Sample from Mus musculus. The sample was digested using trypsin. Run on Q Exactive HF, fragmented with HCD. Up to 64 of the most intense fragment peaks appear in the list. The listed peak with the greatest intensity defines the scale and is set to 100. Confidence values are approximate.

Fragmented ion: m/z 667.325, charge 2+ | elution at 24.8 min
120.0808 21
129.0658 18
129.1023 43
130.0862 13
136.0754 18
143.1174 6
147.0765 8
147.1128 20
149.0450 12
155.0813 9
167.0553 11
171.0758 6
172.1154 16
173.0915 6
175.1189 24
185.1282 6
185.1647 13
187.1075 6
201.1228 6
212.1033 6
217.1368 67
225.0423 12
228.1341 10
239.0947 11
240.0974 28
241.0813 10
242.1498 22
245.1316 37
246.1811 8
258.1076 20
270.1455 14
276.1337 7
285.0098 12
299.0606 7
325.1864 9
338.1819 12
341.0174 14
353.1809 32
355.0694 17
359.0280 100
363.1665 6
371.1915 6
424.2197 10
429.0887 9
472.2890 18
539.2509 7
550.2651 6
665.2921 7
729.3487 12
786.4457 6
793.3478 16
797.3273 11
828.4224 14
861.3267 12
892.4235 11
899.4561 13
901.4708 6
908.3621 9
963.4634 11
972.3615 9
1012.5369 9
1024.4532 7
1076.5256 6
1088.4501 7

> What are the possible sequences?
  EQLAVQDEM(+15.99)VR - 0.99

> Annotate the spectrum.
175.12 (y1); 240.10 (b2-H2O); 241.08 (b2-NH3); 258.11 (b2); 353.18 (b3-H2O); 371.19 (b3); 424.22 (b4-H2O); 550.27 (y4); 665.29 (y5); 729.35 (y6-CH4SO); 793.35 (y6); 828.42 (y7-CH4SO); 892.42 (y7); 899.46 (y8-CH4SO); 963.46 (y8); 1012.54 (y9-CH4SO); 1076.53 (y9)

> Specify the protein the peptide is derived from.
MICOS complex subunit Mic25 (Chchd6, Q91VN4), residues 131 to 141.

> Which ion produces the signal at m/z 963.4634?
The ion at m/z 963.4634 is y8, corresponding to the last 8 residues (AVQDEMVR), charge 1+.

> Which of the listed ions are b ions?
b2 and b3.